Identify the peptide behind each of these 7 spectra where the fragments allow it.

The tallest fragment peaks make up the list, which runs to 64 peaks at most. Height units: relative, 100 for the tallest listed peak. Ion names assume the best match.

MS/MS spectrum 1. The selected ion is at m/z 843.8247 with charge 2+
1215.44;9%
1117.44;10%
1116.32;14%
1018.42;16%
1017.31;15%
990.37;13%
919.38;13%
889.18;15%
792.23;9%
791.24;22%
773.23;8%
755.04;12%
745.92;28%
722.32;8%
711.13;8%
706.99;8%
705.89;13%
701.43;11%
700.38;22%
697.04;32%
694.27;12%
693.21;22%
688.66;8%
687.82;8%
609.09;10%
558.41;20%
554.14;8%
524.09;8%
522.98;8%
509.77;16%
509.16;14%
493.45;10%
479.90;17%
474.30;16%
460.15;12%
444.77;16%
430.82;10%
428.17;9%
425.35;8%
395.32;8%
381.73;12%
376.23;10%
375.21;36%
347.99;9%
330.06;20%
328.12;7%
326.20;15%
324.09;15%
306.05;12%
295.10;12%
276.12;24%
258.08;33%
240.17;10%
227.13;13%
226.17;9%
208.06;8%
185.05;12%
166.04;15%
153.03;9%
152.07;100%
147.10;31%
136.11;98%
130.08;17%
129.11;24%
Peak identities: 147.10: y1 +K, 276.12: y2 +E, 375.21: y3 +V, 474.30: y4 +V, 700.38: y6 +PE, 324.09: b2 +RS[+79.9663], 258.08: y2-H2O, 226.17: b2-H3PO4, 306.05: b2-H2O, 609.09: b5-H3PO4, 722.32: b6-H3PO4, 889.18: b7-H3PO4, 558.41: b9-H3PO4++, 129.11: a1 or y1-H2O, 376.23: y3 iso1, 701.43: y6 iso1
Match: RS[+79.9663]SS[+79.9663]ELS[+79.9663]PEVVEK
Confidence: 60%
Could also be: RS[+79.9663]S[+79.9663]SELS[+79.9663]PEVVEK (prob. 40%)
Localization is not certain.

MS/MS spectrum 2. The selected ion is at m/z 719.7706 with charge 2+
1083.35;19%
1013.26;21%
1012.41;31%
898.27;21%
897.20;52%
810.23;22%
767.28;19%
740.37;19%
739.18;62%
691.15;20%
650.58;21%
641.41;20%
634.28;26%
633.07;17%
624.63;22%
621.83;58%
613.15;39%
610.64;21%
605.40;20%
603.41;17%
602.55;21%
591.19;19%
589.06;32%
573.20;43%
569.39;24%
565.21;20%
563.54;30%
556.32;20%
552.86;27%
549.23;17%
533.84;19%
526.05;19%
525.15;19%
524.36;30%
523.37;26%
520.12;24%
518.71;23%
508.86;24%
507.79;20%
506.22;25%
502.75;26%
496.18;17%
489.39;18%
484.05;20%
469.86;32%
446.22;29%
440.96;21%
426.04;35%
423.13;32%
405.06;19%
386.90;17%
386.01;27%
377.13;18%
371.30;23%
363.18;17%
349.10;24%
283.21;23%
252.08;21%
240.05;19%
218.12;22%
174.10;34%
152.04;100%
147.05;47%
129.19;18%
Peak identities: 363.18: y3 +TSR, 565.21: y5 +SD, 739.18: y7 +SS, 810.23: y8 +A, 897.20: y9 +S, 1012.41: y10 +D, 1083.35: y11 +A, 740.37: y7 iso1, 898.27: y9 iso1, 1013.26: y10 iso1
Match: S[+79.9663]TSADSASSSDTSR
Confidence: 65%
Could also be: STS[+79.9663]ADSASSSDTSR (prob. 20%); ST[+79.9663]SADSASSSDTSR (prob. 15%)
Localization is not certain.

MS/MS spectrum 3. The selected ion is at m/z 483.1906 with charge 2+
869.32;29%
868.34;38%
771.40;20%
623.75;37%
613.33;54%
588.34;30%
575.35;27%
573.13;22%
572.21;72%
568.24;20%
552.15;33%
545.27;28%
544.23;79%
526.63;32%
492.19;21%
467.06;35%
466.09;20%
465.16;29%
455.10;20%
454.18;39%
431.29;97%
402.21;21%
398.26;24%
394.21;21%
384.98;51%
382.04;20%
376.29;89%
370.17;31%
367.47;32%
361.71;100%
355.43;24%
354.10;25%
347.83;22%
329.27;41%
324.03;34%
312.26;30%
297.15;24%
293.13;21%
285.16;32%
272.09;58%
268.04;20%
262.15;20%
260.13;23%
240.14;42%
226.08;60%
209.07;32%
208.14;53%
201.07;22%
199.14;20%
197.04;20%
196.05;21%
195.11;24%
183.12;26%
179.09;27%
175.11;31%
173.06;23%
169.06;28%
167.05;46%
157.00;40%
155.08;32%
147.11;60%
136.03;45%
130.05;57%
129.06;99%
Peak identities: 147.11: y1 +K, 260.13: y2 +L, 431.29: y4 +GN, 544.23: y5 +L, 129.06: y1-H2O, 613.33: y6-H3PO4, 157.00: b2-H3PO4, 324.03: b3-H3PO4, 394.21: a3, 545.27: y5 iso1
Match: S[+79.9663]SS[+79.9663]LGNLK
Confidence: 55%
Could also be: SS[+79.9663]S[+79.9663]LGNLK (prob. 25%); S[+79.9663]S[+79.9663]SLGNLK (prob. 15%)
Localization is not certain.

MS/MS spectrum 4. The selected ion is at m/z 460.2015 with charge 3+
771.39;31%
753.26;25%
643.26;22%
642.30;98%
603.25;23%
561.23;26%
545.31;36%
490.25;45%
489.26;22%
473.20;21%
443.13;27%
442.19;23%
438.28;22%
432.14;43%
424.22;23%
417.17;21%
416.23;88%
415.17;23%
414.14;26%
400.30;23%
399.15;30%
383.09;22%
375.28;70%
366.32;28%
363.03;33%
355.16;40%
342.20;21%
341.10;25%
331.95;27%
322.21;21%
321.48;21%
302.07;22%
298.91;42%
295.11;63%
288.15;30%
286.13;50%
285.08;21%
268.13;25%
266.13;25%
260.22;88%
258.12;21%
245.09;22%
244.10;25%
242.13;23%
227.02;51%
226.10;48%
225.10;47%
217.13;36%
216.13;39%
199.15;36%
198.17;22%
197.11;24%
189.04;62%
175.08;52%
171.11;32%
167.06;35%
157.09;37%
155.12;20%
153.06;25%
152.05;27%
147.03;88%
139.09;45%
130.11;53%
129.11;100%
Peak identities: 147.03: y1 +K, 260.22: y2 +I, 375.28: y3 +D, 490.25: y4 +D, 561.23: y5 +A, 216.13: b2 +KS, 152.05: b3++ +S, 366.32: b6++ +FS[+79.9663]N, 129.11: y1-H2O, 473.20: y4-NH3
Match: KSSFS[+79.9663]NSADDIK
Confidence: 60%
Could also be: KSSFSNS[+79.9663]ADDIK (prob. 25%); KSS[+79.9663]FSNSADDIK (prob. 10%)
Localization is not certain.

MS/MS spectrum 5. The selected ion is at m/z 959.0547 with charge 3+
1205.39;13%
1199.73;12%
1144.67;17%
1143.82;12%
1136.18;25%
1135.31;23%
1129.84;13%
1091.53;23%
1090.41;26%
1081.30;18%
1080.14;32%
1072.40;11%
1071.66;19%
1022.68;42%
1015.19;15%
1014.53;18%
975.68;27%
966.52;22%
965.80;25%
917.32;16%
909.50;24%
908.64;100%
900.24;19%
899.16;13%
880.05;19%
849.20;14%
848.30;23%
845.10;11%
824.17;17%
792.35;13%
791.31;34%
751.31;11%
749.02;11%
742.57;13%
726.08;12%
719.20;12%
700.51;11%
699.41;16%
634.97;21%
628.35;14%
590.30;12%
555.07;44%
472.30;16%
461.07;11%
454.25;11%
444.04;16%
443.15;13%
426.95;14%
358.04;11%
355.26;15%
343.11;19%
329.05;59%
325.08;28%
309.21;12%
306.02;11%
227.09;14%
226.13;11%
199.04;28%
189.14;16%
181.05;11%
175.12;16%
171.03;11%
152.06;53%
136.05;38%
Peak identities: -
Match: no confident match

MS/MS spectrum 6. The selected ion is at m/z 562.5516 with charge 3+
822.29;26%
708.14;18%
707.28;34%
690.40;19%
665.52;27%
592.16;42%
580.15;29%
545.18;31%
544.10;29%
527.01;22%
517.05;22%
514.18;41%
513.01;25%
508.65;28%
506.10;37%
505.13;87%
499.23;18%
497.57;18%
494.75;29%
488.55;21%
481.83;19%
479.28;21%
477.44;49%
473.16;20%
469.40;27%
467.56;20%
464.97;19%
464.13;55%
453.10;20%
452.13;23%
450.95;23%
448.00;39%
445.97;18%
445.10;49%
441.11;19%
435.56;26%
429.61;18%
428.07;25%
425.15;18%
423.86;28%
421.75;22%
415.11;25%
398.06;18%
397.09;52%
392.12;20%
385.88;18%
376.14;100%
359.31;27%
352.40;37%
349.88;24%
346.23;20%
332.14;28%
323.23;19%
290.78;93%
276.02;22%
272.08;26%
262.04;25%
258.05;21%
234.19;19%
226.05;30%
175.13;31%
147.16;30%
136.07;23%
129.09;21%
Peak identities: 175.13: y1 +R, 262.04: y2 +S, 376.14: y3 +N, 505.13: y4 +E, 592.16: y5 +S, 707.28: y6 +D, 822.29: y7 +D, 415.11: b3 +EER, 397.09: b3-H2O, 441.11: b8-H3PO4++, 398.06: b3-H2O iso1, 506.10: y4 iso1, 708.14: y6 iso1
Match: EERPS[+79.9663]QGDDSENSR
Confidence: 99%

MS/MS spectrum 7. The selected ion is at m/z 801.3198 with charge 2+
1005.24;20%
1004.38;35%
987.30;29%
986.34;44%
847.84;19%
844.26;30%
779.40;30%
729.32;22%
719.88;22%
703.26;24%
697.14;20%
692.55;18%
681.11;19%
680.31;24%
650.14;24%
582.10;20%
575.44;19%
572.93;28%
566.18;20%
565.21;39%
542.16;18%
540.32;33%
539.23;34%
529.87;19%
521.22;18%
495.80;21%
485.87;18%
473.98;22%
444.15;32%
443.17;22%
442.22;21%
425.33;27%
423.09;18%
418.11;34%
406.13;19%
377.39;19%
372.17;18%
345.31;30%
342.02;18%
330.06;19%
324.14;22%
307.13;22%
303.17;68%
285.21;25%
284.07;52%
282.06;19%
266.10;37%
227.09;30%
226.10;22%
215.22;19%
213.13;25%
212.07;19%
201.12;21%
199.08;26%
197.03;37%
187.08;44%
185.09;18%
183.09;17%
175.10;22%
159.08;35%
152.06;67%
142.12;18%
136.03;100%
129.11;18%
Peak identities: -
Match: unassigned

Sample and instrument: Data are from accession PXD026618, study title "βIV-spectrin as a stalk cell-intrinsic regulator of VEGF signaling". Taxonomy: Mus musculus. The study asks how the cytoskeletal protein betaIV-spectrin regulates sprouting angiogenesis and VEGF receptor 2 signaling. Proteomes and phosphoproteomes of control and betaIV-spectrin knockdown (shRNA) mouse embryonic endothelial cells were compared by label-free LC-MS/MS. The data come from Orbitrap Fusion Lumos. Expect fragment mass errors of up to 0.5 m/z.